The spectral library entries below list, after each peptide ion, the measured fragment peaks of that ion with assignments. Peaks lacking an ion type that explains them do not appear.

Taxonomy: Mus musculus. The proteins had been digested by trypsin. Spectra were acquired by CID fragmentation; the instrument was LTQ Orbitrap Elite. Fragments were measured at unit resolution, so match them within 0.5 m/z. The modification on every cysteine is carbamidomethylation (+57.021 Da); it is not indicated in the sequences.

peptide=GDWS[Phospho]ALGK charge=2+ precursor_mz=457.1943
159.0 [4] [W immonium]
173.0 [9] [b(2)]
204.0 [27] [y(2)]
317.2 [9] [y(3)]
359.2 [5] [b(3)]
371.3 [67] [y(6)^2+]
388.2 [7] [y(4)]
408.2 [100] [p-H3PO4^2+]
448.0 [48] [p-H2O^2+]
499.1 [8] [b(5)-H3PO4]
555.2 [17] [y(5)]
556.2 [4] [y(5) M+1]
612.2 [25] [b(6)-H3PO4]
613.3 [6] [b(6)-H3PO4 M+1]
643.3 [5] [y(6)-H3PO4]
669.3 [5] [b(7)-H3PO4]
710.2 [17] [b(6)]
711.2 [5] [b(6) M+1]
741.3 [38] [y(6)]
742.3 [12] [y(6) M+1]
Est. probability: 0.99

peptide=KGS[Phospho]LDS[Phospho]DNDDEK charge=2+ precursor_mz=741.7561
391.2 [3] [y(3)]
483.3 [3] [b(5)-H3PO4]
581.2 [3] [b(5)]
620.3 [5] [y(5)]
650.2 [3] [b(6)-H3PO4]
692.6 [100] [p-H3PO4^2+]
765.5 [4] [b(7)-H3PO4]
902.4 [3] [y(7)]
1017.3 [3] [y(8)]
1109.4 [3] [b(10)-H3PO4]
1207.3 [6] [b(10)]
1208.3 [3] [b(10) M+1]
Est. probability: 0.99